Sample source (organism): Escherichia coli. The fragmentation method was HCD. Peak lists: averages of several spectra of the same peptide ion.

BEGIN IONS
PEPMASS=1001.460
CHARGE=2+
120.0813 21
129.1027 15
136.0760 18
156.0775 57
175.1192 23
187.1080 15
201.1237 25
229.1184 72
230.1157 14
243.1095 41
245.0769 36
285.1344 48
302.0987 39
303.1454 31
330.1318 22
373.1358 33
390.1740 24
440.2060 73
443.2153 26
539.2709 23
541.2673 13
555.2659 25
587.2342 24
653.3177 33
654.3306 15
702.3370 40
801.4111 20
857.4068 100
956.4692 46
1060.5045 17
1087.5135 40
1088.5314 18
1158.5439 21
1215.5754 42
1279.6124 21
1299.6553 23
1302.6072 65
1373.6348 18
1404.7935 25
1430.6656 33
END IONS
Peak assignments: 156.0775 is y1+ +H, 303.1454 is y2+ +F, 440.2060 is y3+ +H, 539.2709 is y4+ +V, 653.3177 is y5+ +N, 857.4068 is y7+ +GF, 956.4692 is y8+ +V, 1087.5135 is y9+ +M, 1158.5439 is y10+ +A, 1215.5754 is y11+ +G, 1302.6072 is y12+ +S, 1373.6348 is y13+ +A, 1430.6656 is y14+ +G, 229.1184 is b2+ +ID, 443.2153 is b4+ +VD, 285.1344 is y2-H2O+, 201.1237 is a2+, 245.0769 is internal-DE, 302.0987 is internal-DEG, 330.1318 is internal-DVD, 373.1358 is internal-DEGA, 120.0813 is F immonium, 654.3306 is y5+ isotope, 1088.5314 is y9+ isotope
Putative peptide: IDVDEGASGAMVGFNVHFH
Certainty: almost certain
Modifications: none
Chemical formula: C88H128N24O28S
Matched intensity: 72%
Protein's organism: Escherichia coli
Residues the ladder does not order: I1-D2, V3-D4, G13-F14